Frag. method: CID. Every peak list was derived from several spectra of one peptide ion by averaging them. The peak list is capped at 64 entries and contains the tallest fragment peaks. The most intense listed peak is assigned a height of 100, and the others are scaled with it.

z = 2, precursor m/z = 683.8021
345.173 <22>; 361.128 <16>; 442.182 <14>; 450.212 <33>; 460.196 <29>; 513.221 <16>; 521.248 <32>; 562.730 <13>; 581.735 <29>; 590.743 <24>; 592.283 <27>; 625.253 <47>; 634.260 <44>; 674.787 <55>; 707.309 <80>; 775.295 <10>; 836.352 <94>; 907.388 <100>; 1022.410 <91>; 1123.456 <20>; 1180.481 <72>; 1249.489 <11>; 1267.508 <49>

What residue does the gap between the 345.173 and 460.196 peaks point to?
The separation is 115.023, consistent with aspartate (D) at residue mass 115.027.

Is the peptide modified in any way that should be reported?
No, none.

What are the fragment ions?
450.212 y4; 521.248 y5; 592.283 y6; 707.309 y7; 836.352 y8; 907.388 y9; 1022.410 y10; 1123.456 y11; 1180.481 y12; 590.743 y12++; 1267.508 y13; 634.260 y13++; 345.173 b4; 460.196 b5; 775.295 b8; 581.735 y12-H2O++; 1249.489 y13-H2O; 625.253 y13-H2O++; 442.182 b5-H2O; 513.221 b6-H2O; 674.787 precursor-H2O++; 361.128 internal-SGTD

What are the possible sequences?
1. VSGTDAEDAASSEK, near certain, 99%

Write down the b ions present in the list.
b4, b5 and b8.

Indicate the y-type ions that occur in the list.
y4, y5, y6, y7, y8, y9, y10, y11, y12 and y13.

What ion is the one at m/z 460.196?
The m/z 460.196 peak is b5, meaning the first 5 residues (VSGTD), charge 1+.

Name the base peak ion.
What appears at m/z 907.388 is y9, namely the last 9 residues (AEDAASSEK), charge 1+.